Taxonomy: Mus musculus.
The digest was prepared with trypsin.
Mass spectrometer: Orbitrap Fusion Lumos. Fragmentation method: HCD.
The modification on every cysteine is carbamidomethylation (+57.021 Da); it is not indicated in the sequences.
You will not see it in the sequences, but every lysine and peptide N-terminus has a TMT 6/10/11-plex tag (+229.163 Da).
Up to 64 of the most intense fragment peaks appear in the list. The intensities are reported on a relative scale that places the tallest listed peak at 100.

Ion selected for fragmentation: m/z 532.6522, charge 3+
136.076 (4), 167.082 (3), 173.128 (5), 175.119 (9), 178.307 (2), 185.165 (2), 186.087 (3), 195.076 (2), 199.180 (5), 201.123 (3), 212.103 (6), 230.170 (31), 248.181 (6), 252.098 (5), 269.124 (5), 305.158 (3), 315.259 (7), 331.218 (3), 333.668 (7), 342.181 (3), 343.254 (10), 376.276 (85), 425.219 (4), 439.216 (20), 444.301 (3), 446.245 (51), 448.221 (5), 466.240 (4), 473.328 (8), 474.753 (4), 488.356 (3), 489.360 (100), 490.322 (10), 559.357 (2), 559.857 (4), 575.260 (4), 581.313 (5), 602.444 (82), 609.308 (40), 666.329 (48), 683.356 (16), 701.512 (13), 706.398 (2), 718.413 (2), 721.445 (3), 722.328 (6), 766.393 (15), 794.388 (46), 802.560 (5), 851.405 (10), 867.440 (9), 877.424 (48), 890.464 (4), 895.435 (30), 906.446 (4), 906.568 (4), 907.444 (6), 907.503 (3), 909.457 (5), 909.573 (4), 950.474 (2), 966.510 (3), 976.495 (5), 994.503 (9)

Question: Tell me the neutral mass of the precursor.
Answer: 1594.935 Da, i.e. (m/z − 1.00728) × 3.

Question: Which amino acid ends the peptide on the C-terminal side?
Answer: Lysine [K].

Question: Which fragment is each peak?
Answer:
imm(Y) 136.076
int TV-CO 173.128
int GQ 186.087
int TV 201.123
cleaved tag 230.170
b1 331.218
y1 376.276
b2 446.245
y2 489.360
a3 581.313
y3 602.444
b3 609.308
b4 666.329
y4 701.512
a5 766.393
b5 794.388
y5 802.560
a6 867.440
b6-H2O 877.424
b6 895.435
a7 966.510
b7-H2O 976.495
b7 994.503

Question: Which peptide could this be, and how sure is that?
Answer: TDYGQTVIIK
Confidence: very high, 99%